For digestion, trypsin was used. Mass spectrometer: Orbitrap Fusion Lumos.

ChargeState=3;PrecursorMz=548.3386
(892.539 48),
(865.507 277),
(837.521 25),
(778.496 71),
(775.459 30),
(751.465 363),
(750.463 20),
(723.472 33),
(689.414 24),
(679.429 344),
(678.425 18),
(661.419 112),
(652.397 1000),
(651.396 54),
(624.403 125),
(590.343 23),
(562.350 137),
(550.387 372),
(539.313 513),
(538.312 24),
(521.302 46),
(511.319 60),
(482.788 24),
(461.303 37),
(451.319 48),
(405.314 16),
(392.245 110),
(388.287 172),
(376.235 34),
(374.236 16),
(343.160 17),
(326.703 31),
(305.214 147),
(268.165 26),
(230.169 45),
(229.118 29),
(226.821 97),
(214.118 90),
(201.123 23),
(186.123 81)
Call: [TMTpro]-SFLVNVEK[TMTpro]V (high, 99%)
Formula: C64[13C]14H129N13[15N]4O20
Share of listed intensity explained: 85%
Bond coverage: 7 of 8
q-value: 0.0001
Neutral mass: 1641.994 Da
Stretches of unproven order: K8-V9
Peak assignments:
(892.539 48) "y5+",
(865.507 277) "b5+",
(837.521 25) "none",
(778.496 71) "y4+",
(775.459 30) "int NVEK[TMTpro]",
(751.465 363) "b4+",
(750.463 20) "none",
(723.472 33) "a4+",
(689.414 24) "none",
(679.429 344) "y3+",
(678.425 18) "none",
(661.419 112) "y3-H2O+",
(652.397 1000) "b3+",
(651.396 54) "none",
(624.403 125) "a3+",
(590.343 23) "none",
(562.350 137) "int EK[TMTpro]",
(550.387 372) "y2+",
(539.313 513) "b2+",
(538.312 24) "none",
(521.302 46) "b2-H2O+",
(511.319 60) "a2+",
(482.788 24) "none",
(461.303 37) "none",
(451.319 48) "none",
(405.314 16) "none",
(392.245 110) "b1+",
(388.287 172) "none",
(376.235 34) "none",
(374.236 16) "none",
(343.160 17) "int NVE",
(326.703 31) "none",
(305.214 147) "tag ion",
(268.165 26) "none",
(230.169 45) "none",
(229.118 29) "int VE",
(226.821 97) "none",
(214.118 90) "int VN",
(201.123 23) "int VE-CO",
(186.123 81) "int VN-CO"